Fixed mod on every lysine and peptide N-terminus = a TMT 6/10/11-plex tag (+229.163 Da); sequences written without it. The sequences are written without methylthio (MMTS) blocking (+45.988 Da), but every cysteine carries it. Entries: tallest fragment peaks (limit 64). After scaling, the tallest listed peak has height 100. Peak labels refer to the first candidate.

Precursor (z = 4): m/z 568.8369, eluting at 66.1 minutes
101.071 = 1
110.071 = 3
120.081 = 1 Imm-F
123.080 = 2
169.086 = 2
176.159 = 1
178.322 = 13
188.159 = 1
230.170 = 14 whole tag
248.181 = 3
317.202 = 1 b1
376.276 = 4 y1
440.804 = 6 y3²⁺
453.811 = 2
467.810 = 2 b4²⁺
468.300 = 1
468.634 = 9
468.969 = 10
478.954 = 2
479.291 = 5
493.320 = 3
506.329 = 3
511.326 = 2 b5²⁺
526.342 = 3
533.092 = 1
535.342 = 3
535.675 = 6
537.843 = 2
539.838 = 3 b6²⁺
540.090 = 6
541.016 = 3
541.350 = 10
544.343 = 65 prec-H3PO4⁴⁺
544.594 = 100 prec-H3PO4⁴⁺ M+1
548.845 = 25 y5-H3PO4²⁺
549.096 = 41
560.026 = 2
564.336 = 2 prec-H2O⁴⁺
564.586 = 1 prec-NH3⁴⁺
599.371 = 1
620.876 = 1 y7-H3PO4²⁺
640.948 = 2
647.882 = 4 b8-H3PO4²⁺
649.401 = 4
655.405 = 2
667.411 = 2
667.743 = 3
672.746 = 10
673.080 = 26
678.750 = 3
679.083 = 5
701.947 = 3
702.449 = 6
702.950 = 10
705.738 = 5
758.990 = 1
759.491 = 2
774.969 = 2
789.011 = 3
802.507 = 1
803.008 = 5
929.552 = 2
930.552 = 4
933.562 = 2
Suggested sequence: SFKLSGFS(ph)FKK (prob. 0.98)
Mods: phosphorylation on S8 | Monoisotopic mass: 2271.3204 Da | Precursor error: -0.8 ppm | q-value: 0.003 | Protein match: Myristoylated alanine-rich C-kinase substrate (Marcks, P26645) | Order taken from the database: F2-L4, F7-S8, F9-K10

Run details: Organism of origin: Mus musculus. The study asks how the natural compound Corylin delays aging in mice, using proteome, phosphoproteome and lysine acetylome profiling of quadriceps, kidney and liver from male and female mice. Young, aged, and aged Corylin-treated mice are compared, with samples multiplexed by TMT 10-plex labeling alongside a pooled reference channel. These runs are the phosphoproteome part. Tissue proteins extracted, trypsin digested, TMT 10-plex labeled and pooled; acetyl-lysine immunoaffinity enrichment, then TiO2 phosphopeptide enrichment of flow-through; 2D nanoLC-MS/MS on Dionex UltiMate 3000 with Orbitrap Fusion Lumos, MS2 quantification. The sample: strain: C57BL/6J; material: quadriceps muscle; extract: TiO2 phosphopeptide enrichment (acetyl-lysine flow-through); sex: female; mixed groups: young, aged, aged + Corylin, pooled reference. The peptides come from proteins digested with trypsin. The instrument was Orbitrap Fusion Lumos.